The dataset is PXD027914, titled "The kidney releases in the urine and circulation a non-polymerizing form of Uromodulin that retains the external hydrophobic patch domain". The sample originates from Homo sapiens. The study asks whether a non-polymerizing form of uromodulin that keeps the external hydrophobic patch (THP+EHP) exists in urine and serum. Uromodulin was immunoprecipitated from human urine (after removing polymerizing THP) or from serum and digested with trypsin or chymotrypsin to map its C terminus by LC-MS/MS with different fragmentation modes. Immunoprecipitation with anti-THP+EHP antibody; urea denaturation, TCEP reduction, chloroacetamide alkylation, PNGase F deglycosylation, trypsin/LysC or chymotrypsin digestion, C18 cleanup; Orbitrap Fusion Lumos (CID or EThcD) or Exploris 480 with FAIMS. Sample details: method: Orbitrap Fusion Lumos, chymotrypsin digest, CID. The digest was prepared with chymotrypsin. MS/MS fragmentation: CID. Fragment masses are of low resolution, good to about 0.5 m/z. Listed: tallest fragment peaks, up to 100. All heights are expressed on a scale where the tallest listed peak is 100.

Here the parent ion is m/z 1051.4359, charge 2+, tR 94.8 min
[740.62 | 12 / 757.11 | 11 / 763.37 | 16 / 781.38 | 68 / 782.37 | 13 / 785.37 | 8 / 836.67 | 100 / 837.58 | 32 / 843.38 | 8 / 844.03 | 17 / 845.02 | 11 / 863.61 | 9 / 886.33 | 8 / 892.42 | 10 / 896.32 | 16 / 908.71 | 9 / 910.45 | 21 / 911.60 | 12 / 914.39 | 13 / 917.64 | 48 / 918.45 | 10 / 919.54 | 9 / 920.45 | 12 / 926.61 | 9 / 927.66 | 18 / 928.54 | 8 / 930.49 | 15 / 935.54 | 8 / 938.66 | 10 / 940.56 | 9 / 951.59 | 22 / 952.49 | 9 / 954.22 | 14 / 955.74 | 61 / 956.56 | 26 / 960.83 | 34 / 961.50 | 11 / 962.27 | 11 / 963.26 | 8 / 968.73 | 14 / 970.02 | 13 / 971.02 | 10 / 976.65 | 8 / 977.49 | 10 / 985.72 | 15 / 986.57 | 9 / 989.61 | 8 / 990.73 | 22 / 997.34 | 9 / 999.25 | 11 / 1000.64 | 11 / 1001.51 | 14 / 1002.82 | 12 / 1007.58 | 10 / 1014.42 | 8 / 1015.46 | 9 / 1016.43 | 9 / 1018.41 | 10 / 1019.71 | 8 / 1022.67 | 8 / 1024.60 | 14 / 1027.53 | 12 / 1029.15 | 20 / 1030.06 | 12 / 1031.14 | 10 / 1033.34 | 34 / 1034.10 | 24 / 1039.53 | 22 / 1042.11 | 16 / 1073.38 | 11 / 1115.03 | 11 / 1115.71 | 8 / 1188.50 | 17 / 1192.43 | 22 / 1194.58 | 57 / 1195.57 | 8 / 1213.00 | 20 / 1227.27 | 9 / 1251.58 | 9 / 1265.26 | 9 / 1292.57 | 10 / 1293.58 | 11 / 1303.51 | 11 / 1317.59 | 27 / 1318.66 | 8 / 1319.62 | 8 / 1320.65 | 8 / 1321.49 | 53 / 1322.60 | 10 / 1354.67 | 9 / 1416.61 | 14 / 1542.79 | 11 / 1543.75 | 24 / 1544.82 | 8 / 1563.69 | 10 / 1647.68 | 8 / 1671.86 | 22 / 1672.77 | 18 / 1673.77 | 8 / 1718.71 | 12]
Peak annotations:
y7-H2O+: 763.37
y7+: 781.38
y7+ M+1: 782.37
b6+: 785.37
a7+: 886.33
y8-H2O+: 892.42
b7-H2O+: 896.32
y8+: 910.45
y8+ M+1: 911.60
b7+: 914.39
b15++: 917.64
b16++: 960.83
y9+: 1073.38
y10+: 1188.50
b9+: 1192.43
b10-H2O+: 1303.51
y11+: 1317.59
y11+ M+1: 1318.66
b10+: 1321.49
b10+ M+1: 1322.60
y12+: 1416.61
y13+: 1563.69
b13+: 1647.68
b14+: 1718.71
Proposed peptide: MYDEFVEDYEPTKADSY
Confidence: very strong
Elemental formula: C94H128N18O35S
Calculated monoisotopic mass: 2100.8510 Da
Error: +3.0 ppm
Share of listed intensity explained: 29%
Backbone bonds with an ion: 11 of 16
Order not shown by the fragments: M1-E4, P11-K13